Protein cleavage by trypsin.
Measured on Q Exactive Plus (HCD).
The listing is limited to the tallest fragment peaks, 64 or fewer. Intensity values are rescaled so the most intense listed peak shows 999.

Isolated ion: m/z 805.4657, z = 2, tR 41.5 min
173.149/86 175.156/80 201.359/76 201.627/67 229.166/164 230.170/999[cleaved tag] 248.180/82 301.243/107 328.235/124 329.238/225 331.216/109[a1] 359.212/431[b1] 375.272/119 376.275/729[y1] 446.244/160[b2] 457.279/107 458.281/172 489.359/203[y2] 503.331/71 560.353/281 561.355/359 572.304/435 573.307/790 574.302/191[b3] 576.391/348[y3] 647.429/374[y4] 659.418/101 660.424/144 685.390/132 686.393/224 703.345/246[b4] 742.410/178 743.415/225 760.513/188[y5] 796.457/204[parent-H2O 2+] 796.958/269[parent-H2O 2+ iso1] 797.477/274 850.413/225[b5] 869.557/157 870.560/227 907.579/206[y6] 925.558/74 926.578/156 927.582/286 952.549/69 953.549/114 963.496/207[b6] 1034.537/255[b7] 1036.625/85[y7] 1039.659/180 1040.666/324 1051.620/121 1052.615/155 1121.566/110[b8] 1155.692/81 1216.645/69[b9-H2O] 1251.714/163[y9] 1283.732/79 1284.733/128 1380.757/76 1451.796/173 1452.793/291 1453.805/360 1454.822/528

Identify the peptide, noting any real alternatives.
(tmt)-ESQEFLASLK(tmt)
Confidence: confident
Close rivals: none

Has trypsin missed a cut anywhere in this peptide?
The peptide contains none.

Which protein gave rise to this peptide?
Phenylacetate-coenzyme A ligase (E8L03_09840, A0ABX6NHX0), residues 387 to 396 (not unique: other genes encoding it, 1).

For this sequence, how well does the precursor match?
Error in ppm: +2.5 (calculated m/z 805.4637).

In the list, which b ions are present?
b1, b2, b3, b4, b5, b6, b7 and b8.